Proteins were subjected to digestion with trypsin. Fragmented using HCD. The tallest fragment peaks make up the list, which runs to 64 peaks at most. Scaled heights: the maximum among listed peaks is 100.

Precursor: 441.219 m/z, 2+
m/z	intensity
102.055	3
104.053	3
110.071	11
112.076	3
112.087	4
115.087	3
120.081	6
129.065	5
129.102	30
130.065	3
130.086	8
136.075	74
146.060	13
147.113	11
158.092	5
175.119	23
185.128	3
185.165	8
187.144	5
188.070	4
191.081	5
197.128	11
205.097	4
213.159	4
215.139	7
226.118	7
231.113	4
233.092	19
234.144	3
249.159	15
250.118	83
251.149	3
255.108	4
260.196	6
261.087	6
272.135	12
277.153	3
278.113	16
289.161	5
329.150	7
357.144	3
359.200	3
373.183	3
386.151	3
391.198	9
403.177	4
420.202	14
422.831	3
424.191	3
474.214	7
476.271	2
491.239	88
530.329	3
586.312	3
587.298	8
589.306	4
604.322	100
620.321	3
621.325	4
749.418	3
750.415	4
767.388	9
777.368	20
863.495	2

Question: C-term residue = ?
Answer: Arginine, symbol R.

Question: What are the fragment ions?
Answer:
104.053  immonium M
112.087  immonium R-NH3
136.075  immonium Y
158.092  y1-NH3
175.119  y1
185.128  internal IA
249.159  internal YI-CO
250.118  a2
261.087  b2-NH3
272.135  y2-NH3
277.153  internal YI
278.113  b2
289.161  y2
373.183  b3-H2O
391.198  b3
403.177  y3-NH3
420.202  y3
474.214  y4-NH3
491.239  y4
587.298  y5-NH3
604.322  y5
767.388  y6

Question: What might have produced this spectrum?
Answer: NYIAMNR
Reliability: 0.99

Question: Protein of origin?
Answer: Cilia- and flagella-associated protein 77 (CFAP77, Q6ZQR2), residues 155 to 161.

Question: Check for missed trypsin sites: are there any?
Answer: Count: 0.

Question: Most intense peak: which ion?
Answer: The peak at m/z 604.322 is the ion y5, which here means the last 5 residues (IAMNR), charge 1+.

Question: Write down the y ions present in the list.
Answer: y1, y2, y3, y4, y5 and y6.